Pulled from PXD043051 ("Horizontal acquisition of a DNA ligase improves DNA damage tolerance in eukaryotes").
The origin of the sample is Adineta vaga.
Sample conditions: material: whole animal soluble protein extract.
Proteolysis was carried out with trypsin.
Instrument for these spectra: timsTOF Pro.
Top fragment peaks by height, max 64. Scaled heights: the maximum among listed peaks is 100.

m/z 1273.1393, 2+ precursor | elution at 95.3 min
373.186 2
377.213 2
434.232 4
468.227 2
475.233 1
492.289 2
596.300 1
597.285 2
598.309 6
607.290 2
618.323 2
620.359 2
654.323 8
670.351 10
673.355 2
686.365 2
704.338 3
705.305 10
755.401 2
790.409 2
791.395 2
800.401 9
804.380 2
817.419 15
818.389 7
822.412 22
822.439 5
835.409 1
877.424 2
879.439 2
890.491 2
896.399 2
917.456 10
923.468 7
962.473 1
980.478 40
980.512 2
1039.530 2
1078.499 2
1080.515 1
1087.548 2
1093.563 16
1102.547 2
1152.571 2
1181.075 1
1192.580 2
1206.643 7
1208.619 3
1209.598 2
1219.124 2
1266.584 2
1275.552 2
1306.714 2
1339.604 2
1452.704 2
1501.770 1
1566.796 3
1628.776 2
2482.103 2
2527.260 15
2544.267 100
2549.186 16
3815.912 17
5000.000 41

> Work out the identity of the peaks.
434.232 y4; 654.323 y6 +GY; 822.412 y8 +PA; 923.468 y9 +T; 980.478 y10 +G; 1093.563 y11 +L; 1206.643 y12 +L; 1152.571 y21 2+; 373.186 b4; 705.305 b7 +TC(cam)A; 818.389 b8 +I; 917.456 b9 +V; 1339.604 b12 +C(cam)YV; 1452.704 b13 +L; 962.473 y10-H2O

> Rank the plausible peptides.
GALMTC(cam)AIVC(cam)YVLLGTPAGYTSAR
Confidence: near certain

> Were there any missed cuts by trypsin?
No.

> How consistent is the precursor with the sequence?
Since the calculated m/z is 1273.1342, the error works out to +4.0 ppm.

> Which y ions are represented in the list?
y4, y6, y8, y9, y10, y11, y12 and y21.